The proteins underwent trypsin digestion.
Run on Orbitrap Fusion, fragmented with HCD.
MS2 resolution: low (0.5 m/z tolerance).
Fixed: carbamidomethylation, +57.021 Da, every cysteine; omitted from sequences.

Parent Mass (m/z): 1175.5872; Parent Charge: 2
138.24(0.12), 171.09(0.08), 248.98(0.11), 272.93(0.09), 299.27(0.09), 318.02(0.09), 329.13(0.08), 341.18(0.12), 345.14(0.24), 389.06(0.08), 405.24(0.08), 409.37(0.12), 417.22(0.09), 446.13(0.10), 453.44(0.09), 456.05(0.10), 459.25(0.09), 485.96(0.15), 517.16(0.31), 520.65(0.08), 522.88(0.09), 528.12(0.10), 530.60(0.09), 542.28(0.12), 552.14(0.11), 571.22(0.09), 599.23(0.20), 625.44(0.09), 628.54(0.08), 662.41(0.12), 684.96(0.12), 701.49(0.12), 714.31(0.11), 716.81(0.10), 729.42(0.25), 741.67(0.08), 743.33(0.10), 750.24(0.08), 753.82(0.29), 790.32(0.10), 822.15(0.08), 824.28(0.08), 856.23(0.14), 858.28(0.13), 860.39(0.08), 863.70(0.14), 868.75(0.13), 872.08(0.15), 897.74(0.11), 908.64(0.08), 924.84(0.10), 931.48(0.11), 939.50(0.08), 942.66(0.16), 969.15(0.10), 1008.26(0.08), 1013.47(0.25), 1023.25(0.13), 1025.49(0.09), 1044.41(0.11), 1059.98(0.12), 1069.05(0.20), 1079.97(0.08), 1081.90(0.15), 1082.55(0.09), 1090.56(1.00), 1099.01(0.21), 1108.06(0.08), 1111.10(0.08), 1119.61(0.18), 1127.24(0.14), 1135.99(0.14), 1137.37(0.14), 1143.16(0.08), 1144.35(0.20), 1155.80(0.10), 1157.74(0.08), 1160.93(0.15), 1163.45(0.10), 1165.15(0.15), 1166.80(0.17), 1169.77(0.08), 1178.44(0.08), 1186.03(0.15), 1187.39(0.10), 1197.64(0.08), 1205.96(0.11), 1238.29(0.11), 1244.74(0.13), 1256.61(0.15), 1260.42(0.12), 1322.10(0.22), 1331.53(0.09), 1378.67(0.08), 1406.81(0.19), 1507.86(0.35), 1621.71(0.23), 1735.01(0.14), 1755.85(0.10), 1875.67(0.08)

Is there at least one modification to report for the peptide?
Nope.

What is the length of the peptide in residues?
Residues: 23.

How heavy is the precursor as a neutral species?
Mass (neutral) 2349.160 Da, computed as (m/z − 1.00728) × 2.

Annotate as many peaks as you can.
y3 345.14, y5 517.16, y7 743.33, y10 1090.56, y14 1406.81, y15 1507.86, y16 1621.71, y17 1735.01, y19++ 1013.47, b2 171.09, b5 453.44, b7 729.42, b13 1260.42, b6-NH3 599.23, a7 701.49, parent-H2O++ 1166.80

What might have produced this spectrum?
IGPGQYINTGGSDPSYLIGDLGR
Chance of being right: 0.99
Alternatives: none close

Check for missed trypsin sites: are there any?
No site was missed.

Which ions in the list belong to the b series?
b2, b5, b7 and b13.

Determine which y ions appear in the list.
y3, y5, y7, y10, y14, y15, y16, y17 and y19.

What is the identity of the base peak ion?
Assignment for m/z 1090.56: y10, i.e. the last 10 residues (PSYLIGDLGR), charge 1+.